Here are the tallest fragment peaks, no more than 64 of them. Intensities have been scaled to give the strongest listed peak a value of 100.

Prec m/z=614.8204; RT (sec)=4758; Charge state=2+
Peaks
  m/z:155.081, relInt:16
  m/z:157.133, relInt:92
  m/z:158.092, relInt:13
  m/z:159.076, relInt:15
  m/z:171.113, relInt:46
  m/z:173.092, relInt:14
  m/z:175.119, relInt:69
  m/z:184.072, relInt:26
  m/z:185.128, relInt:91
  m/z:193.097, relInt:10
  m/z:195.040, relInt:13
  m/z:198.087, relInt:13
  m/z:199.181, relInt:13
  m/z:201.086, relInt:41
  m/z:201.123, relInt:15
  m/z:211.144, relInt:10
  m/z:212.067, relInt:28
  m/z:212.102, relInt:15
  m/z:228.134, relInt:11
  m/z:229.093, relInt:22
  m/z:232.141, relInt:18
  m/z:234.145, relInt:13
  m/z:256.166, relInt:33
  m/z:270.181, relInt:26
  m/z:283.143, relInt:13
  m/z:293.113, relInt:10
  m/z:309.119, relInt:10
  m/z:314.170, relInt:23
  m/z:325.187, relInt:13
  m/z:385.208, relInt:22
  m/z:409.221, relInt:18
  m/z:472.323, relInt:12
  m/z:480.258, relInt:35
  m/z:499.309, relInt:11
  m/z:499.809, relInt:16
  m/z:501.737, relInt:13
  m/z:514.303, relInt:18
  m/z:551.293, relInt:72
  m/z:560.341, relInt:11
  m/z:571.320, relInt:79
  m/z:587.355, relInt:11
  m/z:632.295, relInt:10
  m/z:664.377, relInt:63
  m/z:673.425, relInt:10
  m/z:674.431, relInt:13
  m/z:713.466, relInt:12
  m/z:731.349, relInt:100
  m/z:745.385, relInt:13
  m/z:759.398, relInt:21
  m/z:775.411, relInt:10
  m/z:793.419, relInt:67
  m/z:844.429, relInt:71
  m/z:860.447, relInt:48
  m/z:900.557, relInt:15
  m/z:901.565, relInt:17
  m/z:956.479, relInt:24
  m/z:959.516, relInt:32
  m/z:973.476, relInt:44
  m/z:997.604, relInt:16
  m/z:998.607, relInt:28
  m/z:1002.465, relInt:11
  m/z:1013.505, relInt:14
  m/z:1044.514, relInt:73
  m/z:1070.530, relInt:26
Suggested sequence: ALAELC[+57.0215]GPLER
Assignment confidence: secure
Calculated mass: 1227.6282 Da; Share of listed intensity explained: 41%; Protein: Glyoxalase-like domain-containing protein (SPO1106, Q5LUE8); Location: 166-176; Protein's organism: Ruegeria pomeroyi
Assigned peaks: a2 (157.133), y1-NH3 (158.092), y1 (175.119), b2 (185.128), b3 (256.166), internal LAE (314.170), b4 (385.208), y4 (514.303), y5 (571.320), y6 (731.349), y7 (844.429), y8 (973.476), y9 (1044.514)
Probably mixed in: GTGGYELAASFR (2+, m/z 614.80): b2 (159.076), y3 (409.221), y4 (480.258), y5 (551.293), y6 (664.377), y7 (793.419), y8 (956.479), y9 (1013.505), y10 (1070.530)

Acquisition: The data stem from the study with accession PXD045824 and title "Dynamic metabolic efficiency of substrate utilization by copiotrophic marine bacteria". Species listed for the study: Alteromonas macleodii and Ruegeria pomeroyi DSS-3. The protease here was trypsin. Instrument: Orbitrap Fusion.